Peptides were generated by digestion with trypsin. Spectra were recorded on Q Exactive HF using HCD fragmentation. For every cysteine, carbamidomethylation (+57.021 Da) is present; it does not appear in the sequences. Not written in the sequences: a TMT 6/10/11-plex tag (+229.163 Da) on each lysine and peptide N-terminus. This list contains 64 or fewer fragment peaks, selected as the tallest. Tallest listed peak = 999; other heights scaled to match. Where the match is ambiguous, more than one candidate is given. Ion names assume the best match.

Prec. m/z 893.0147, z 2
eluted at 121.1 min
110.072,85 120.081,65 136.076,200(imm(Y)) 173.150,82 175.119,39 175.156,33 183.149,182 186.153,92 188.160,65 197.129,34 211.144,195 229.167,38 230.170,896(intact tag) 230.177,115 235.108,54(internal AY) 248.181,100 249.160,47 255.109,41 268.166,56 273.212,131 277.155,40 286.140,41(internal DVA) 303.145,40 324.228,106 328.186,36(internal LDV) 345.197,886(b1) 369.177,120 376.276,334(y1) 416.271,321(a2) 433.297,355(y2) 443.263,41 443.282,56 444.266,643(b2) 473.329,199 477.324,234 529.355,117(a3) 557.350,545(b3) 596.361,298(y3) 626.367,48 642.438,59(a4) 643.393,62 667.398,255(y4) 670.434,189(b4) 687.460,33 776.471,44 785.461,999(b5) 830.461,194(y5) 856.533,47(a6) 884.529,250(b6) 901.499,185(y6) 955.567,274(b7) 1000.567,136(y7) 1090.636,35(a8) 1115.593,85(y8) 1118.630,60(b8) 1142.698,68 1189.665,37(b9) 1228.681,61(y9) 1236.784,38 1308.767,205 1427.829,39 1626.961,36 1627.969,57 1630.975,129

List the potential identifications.
DVLLDVAYAYGK
Posterior probability: 0.99

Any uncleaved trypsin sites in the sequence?
None present.

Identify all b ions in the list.
b1, b2, b3, b4, b5, b6, b7, b8 and b9.

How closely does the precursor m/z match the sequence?
The calculated m/z equals 893.0136; accordingly, the error equals +1.3 ppm.